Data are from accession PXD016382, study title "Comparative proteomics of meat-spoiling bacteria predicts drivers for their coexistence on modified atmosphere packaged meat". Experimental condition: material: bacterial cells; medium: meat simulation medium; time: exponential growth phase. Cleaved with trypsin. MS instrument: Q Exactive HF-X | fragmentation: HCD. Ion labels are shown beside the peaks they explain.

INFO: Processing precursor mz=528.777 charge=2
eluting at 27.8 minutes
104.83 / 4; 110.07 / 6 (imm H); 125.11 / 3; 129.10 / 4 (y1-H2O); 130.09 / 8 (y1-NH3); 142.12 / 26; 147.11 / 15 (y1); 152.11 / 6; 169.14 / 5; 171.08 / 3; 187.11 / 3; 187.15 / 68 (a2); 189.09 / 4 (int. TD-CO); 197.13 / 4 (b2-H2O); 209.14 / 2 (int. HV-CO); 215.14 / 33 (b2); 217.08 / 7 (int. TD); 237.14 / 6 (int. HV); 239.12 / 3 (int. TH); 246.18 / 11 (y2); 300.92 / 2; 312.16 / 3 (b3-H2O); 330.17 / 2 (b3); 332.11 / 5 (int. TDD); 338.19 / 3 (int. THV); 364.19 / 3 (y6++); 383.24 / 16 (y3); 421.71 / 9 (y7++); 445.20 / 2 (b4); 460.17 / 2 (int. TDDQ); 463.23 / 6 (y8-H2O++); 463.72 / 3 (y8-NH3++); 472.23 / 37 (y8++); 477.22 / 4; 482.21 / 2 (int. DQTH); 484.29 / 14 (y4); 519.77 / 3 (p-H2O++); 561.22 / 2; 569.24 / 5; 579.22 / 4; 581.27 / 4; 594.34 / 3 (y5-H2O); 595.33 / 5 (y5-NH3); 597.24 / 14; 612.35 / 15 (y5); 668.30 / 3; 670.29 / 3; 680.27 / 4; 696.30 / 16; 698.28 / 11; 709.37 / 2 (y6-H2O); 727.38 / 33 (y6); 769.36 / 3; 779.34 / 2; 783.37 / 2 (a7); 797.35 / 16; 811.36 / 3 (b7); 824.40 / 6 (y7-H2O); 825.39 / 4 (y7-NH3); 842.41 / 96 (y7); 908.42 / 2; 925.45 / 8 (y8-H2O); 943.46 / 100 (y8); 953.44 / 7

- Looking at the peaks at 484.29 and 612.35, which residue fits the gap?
  With a residue mass of 128.06, glutamine (Q) matches the gap of 128.06.

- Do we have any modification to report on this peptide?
  Modifications to report: none.

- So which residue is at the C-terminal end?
  K, lysine.

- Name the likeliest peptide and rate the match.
    ITDDQTHVK, probability 99%